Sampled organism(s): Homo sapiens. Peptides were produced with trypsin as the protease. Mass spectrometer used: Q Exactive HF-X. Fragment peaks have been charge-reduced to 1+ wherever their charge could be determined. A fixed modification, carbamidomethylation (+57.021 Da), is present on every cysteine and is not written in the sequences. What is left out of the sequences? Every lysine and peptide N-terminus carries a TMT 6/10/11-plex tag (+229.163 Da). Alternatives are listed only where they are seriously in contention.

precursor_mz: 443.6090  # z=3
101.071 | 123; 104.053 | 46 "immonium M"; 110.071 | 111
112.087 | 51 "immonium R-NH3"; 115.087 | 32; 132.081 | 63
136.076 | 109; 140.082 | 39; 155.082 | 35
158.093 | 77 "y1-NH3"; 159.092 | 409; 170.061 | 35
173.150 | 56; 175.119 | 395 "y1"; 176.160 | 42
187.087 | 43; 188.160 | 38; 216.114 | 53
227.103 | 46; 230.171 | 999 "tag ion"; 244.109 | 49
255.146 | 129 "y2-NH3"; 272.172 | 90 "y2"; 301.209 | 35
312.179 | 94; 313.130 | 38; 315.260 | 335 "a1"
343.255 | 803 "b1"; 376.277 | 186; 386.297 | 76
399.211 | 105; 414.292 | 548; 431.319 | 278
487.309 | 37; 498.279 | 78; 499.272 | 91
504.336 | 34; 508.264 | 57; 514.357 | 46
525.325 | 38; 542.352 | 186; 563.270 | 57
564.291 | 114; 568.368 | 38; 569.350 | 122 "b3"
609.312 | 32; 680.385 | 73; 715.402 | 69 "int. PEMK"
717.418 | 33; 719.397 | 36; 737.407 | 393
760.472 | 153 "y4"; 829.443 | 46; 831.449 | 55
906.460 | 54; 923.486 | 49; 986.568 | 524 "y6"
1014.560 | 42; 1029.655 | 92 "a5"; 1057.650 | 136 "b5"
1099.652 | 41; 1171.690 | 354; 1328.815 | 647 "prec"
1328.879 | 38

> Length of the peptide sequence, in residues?
The peptide is 7 residues long.

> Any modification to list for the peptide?
Modifications to report: none.

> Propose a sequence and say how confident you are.
LPEMKPR
Match probability: 0.90

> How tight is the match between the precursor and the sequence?
The mass error is 0.0 ppm, as the calculated m/z is 443.6090.

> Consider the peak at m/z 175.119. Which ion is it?
Assignment for m/z 175.119: y1, i.e. the last residue (R), charge 1+.